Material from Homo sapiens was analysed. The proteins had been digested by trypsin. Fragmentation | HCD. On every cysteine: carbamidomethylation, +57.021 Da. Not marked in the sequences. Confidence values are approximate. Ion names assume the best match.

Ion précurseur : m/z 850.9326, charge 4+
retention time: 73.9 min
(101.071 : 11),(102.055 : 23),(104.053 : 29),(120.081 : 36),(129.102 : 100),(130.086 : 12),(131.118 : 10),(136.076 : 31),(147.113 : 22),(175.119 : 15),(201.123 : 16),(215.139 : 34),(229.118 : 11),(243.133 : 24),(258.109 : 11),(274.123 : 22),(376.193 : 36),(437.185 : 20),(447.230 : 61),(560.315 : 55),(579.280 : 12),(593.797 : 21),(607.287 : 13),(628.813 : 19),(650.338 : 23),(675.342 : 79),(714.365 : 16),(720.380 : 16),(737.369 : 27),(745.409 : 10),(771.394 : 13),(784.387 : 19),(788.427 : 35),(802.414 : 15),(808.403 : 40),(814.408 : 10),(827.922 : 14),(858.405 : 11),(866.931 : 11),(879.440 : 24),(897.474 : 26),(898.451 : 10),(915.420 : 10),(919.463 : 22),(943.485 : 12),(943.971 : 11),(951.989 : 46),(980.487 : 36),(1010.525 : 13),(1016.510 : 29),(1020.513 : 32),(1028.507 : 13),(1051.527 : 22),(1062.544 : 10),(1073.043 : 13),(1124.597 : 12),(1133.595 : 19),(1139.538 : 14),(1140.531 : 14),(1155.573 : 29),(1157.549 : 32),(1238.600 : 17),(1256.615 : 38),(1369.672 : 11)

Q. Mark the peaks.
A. 175.119 = y1 | 376.193 = y3 | 447.230 = y4 | 560.315 = y5 | 675.342 = y6 | 788.427 = y7 | 919.463 = y8 | 1020.513 = y9 | 1133.595 = y10 | 802.414 = y14²⁺ | 866.931 = y15²⁺ | 951.989 = y17²⁺ | 1016.510 = y18²⁺ | 1073.043 = y19²⁺ | 243.133 = b2 | 858.405 = b7 | 915.420 = b8 | 1028.507 = b9 | 1157.549 = b10 | 579.280 = b10²⁺ | 1256.615 = b11 | 628.813 = b11²⁺ | 771.394 = y7-NH3 | 943.485 = y17-NH3²⁺ | 1139.538 = b10-H2O | 1140.531 = b10-NH3 | 1238.600 = b11-H2O | 102.055 = a1 | 215.139 = a2 | 201.123 = int(LS) | 229.118 = int(EV) | 104.053 = M immonium | 136.076 = Y immonium

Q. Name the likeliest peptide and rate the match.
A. ELYLSHN[+0.9840]GIEVIEGLENNNKLTMLDIASNR
Estimated confidence: 0.99
Other candidates: none found

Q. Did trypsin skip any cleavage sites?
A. After K20; 1 in total.

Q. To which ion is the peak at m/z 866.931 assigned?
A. What appears at m/z 866.931 is y15²⁺, namely the last 15 residues (ENNNKLTMLDIASNR), charge 2+.